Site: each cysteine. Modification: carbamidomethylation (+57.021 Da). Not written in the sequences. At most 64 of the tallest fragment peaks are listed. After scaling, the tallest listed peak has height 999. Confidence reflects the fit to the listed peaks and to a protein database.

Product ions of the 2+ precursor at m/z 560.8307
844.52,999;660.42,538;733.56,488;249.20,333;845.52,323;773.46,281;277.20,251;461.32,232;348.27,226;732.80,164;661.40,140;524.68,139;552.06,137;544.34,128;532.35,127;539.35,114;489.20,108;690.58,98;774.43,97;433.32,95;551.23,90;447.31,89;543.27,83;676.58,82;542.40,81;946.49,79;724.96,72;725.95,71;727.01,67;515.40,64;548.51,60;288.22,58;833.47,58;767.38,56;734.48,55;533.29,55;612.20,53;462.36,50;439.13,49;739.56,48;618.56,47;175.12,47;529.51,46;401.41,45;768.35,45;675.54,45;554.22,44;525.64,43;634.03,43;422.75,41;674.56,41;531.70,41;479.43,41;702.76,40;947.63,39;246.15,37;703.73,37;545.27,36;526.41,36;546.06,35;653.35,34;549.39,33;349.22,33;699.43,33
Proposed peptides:
- YLALVCILR	0.99
Monoisotopic mass: 1119.6474 Da; Precursor mass error: -0.5 ppm; Matched intensity: 61%; Cleavages seen: 7 of 8; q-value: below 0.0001
Labelled peaks:
- 844.52: y7
- 660.42: y5
- 249.20: a2
- 845.52: y7+i
- 773.46: y6
- 277.20: b2
- 461.32: b4
- 348.27: b3
- 661.40: y5+i
- 552.06: prec-H2O²⁺
- 544.34: y4-NH3
- 532.35: a5
- 774.43: y6+i
- 433.32: a4
- 542.40: b5-H2O
- 946.49: b8
- 288.22: y2
- 833.47: b7
- 462.36: b4+i
- 175.12: y1
- 401.41: y3
- 422.75: y7²⁺
- 479.43: y8²⁺
- 947.63: b8+i
- 545.27: y4-NH3+i

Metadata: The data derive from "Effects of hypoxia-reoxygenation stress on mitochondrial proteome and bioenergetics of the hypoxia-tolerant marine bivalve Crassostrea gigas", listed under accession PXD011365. Organism of origin: Magallana gigas. Conditions of this sample: material: gill mitochondria; extract: phosphoprotein-enriched mitochondrial proteins. Peptides were generated by digestion with trypsin. The fragment scans are low resolution (about ±0.5 m/z).